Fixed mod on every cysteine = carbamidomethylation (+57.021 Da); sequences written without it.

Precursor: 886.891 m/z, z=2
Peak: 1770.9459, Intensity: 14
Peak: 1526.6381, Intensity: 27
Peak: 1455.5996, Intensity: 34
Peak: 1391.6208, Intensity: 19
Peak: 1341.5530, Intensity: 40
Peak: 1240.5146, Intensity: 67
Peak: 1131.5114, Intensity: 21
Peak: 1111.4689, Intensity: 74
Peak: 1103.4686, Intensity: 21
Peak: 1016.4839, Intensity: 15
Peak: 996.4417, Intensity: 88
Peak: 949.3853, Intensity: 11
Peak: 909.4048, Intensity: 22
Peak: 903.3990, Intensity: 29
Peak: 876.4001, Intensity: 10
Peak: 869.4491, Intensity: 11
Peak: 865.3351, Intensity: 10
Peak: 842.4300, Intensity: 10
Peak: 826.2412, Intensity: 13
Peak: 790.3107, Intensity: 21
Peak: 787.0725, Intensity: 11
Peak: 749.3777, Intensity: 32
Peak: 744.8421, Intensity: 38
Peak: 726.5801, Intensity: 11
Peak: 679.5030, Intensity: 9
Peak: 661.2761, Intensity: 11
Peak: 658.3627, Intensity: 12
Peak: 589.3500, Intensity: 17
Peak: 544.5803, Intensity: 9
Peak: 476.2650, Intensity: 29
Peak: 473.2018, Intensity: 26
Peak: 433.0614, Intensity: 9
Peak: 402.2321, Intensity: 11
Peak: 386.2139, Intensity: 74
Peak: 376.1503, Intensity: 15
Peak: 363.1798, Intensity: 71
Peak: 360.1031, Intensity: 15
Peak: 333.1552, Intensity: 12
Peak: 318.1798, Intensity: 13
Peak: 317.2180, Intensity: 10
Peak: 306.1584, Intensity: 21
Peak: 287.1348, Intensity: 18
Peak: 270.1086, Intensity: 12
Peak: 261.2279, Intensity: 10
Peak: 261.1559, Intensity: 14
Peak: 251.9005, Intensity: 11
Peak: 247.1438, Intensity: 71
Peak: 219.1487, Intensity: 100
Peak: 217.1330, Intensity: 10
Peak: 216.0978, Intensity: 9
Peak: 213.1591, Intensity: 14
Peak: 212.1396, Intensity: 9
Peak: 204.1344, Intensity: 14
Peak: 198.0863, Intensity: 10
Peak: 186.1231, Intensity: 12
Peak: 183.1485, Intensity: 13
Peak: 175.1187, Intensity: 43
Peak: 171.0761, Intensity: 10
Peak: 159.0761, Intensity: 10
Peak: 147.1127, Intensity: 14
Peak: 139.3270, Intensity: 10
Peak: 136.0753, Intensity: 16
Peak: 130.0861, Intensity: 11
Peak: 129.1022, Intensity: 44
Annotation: 219.15: a2+; 996.44: y8+; 1111.47: y9+; 247.14: b2+; 363.18: y3+; 1240.51: y10+; 175.12: y1+; 1341.55: y11+; 1455.60: y12+; 749.38: y6+; 476.27: y4+; 1526.64: y13+; 909.40: y7+; 306.16: y2+; 287.13: internal ANT; 589.35: y5+; 318.18: b3+; 333.16: internal FAN; 198.09: internal NT-H2O; 216.10: internal NT
Proposed peptide: VFANTEDSCCLLGMR
Confidence: 0.99
PTMs: only the fixed ones
Calculated mass: 1771.7692 Da
Share of listed intensity explained: 53%
Bonds covered: 13 of 14
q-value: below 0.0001
Measured neutral mass: 1771.767 Da
Stretches of unproven order: V1-F2

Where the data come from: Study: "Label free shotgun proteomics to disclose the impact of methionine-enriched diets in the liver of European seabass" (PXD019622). The biological source of the sample is Dicentrarchus labrax. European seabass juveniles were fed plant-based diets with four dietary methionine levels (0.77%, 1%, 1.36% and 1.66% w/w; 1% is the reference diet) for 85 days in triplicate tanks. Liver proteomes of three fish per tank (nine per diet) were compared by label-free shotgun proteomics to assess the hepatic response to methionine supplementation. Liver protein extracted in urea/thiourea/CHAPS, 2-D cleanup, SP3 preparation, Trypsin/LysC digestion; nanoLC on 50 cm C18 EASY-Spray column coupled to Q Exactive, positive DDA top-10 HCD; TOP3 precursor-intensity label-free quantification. Sample details: material: liver; time: 85 days of feeding. Enzyme used for proteolysis: trypsin. Which instrument? Q Exactive.